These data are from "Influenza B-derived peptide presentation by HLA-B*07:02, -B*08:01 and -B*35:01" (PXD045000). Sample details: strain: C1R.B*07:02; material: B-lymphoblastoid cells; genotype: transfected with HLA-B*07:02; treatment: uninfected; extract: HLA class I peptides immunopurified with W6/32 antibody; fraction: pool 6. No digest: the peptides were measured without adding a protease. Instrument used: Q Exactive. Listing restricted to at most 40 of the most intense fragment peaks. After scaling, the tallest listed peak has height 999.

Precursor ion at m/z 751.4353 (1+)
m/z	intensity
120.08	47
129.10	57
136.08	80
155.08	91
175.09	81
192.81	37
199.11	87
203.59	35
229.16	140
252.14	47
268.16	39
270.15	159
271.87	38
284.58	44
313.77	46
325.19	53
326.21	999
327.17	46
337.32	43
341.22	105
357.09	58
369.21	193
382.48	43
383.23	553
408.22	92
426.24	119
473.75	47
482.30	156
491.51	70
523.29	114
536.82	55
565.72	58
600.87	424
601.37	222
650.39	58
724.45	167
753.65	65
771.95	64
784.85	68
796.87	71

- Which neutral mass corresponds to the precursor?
  750.428 Da, the result of (m/z minus 1.00728) times 1.

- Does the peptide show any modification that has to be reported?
  Negative.

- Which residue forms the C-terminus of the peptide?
  Residue: leucine or isoleucine (L/I).

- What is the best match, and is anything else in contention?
  TPAVGPPL, 0.99

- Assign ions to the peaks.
  155.08 -> int. GP; 199.11 -> b2; 229.16 -> y2; 252.14 -> int. GPP; 268.16 -> int. PAV; 270.15 -> b3; 325.19 -> int. PAVG; 326.21 -> y3; 341.22 -> a4; 369.21 -> b4; 383.23 -> y4; 408.22 -> b5-H2O; 426.24 -> b5; 482.30 -> y5; 523.29 -> b6; 650.39 -> y7

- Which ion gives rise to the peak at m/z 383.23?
  You are looking at y4 at m/z 383.23, which corresponds to the last 4 residues (GPPL), charge 1+.

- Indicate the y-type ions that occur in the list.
  y2, y3, y4, y5 and y7.